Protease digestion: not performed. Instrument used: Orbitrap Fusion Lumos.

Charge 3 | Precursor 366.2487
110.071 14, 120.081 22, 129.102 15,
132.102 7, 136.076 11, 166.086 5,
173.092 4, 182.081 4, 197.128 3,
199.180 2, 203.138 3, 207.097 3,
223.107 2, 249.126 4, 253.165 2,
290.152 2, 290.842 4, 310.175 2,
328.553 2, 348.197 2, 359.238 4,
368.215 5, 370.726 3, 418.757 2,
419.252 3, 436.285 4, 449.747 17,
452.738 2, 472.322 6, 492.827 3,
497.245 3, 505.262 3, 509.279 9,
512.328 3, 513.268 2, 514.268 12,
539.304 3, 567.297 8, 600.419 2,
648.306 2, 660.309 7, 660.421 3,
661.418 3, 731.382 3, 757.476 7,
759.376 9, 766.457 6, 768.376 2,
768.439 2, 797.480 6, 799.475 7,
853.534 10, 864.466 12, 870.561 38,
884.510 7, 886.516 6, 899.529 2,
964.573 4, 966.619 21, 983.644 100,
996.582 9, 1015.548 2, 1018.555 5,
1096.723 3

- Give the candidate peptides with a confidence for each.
  IIRNKIRAI (98%)

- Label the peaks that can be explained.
  132.10: y1 | 199.18: a2 | 203.14: y2 | 328.55: y8^3+ | 359.24: y3 | 472.32: y4 | 512.33: internal-IRNK | 600.42: y5 | 853.53: y7-NH3 | 870.56: y7 | 966.62: y8-NH3 | 983.64: y8 | 1096.72: precursor